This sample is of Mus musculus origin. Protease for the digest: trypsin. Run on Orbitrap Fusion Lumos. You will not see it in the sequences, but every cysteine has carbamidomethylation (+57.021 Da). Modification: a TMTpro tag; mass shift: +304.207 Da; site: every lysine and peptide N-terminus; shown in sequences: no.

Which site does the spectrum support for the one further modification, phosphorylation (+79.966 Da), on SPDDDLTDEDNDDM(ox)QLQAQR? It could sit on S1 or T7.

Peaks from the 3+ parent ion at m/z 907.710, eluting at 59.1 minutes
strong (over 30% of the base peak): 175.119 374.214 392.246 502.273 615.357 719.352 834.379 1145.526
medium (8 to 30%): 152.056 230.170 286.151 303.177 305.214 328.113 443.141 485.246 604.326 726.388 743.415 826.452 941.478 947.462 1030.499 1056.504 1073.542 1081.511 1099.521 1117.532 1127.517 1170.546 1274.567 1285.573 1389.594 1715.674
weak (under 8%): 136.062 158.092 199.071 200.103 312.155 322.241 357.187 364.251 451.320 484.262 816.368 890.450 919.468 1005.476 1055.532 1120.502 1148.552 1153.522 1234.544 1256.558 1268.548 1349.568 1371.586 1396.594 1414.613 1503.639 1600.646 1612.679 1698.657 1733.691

The modification must be on T7, not on S1, to fit b1 at 392.246, b4 at 719.352 and b5 at 834.379. site: T7 | peptide: SPDDDLT(ph)DEDNDDM(ox)QLQAQR.

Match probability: 0.99
Annotation:
175.119: y1
303.177: y2
374.214: y3
502.273: y4
615.357: y5
743.415: y6
890.450: y7
1005.476: y8
1120.502: y9
1234.544: y10
1349.568: y11
392.246: b1
604.326: b3
719.352: b4
834.379: b5
947.462: b6
158.092: y1-NH3
286.151: y2-NH3
357.187: y3-NH3
484.262: y4-H2O
485.246: y4-NH3
726.388: y6-NH3
826.452: y7-CH4SO
941.478: y8-CH4SO
1056.504: y9-CH4SO
1170.546: y10-CH4SO
1285.573: y11-CH4SO
1414.613: y12-CH4SO
816.368: b5-H2O
1030.499: b7-H3PO4
1145.526: b8-H3PO4
1274.567: b9-H3PO4
1389.594: b10-H3PO4
1503.639: b11-H3PO4
1733.691: b13-H3PO4
364.251: a1
919.468: a6
200.103: int(QA)
328.113: int(PDD)
443.141: int(PDDD)
305.214: tag ion